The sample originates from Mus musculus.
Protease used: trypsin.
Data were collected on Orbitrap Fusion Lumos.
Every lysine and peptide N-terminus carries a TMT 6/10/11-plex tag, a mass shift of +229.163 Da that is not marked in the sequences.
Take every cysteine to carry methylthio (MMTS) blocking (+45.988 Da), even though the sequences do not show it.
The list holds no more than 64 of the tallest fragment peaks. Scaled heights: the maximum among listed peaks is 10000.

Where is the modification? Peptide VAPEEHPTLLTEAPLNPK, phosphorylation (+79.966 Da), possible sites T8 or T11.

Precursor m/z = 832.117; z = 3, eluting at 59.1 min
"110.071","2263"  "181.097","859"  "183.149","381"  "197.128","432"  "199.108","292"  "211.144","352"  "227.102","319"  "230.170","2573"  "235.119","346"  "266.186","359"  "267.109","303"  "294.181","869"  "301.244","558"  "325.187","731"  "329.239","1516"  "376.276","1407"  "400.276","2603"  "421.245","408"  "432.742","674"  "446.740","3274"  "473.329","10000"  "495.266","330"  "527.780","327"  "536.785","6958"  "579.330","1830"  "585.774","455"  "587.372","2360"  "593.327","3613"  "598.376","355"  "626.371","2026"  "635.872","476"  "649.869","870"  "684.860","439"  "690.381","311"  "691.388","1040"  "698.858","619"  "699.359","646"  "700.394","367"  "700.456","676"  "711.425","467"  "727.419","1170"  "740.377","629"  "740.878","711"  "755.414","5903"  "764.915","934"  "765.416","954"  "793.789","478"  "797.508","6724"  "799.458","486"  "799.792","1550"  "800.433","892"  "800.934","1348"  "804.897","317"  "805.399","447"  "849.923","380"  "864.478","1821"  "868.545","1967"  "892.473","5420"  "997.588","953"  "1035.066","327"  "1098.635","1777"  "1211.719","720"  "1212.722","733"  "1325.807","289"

The peptide is VAPEEHPT[Phospho]LLTEAPLNPK; the site is T8. The modification must be on T8, not on T11, to fit b10++ at 698.858, y8 at 1098.635 and y9 at 1211.719.

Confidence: 99%
Peak annotations:
473.329 y2
536.785 b8-H3PO4++
797.508 y5
755.414 b5
892.473 b6
593.327 b9-H3PO4++
446.740 b6++
400.276 b2
230.170 whole tag
587.372 y3
110.071 imm. H
626.371 b4
868.545 y6
864.478 a6
1098.635 y8
329.239 b1
376.276 y1
800.934 b13-H3PO4++ isotope
727.419 a5
765.416 b12-H3PO4++ isotope
997.588 y7
764.915 b12-H3PO4++
800.433 b13-H3PO4++
649.869 b10-H3PO4++
1212.722 y9 isotope
325.187 int(PLN)
1211.719 y9
740.878 b11-H2O++ isotope
700.456 y4
699.359 b10++ isotope
740.377 b11-H2O++
698.858 b10++
301.244 a1
799.458 p-H3PO4+++
585.774 b8++
805.399 b12-H2O++ isotope
183.149 int(PL-CO)
700.394 b11-H3PO4++
598.376 a4
211.144 int(PL)
235.119 int(HP)
495.266 b7++
227.102 int(PE)
804.897 b12-H2O++
267.109 int(EH)
199.108 int(PE-CO)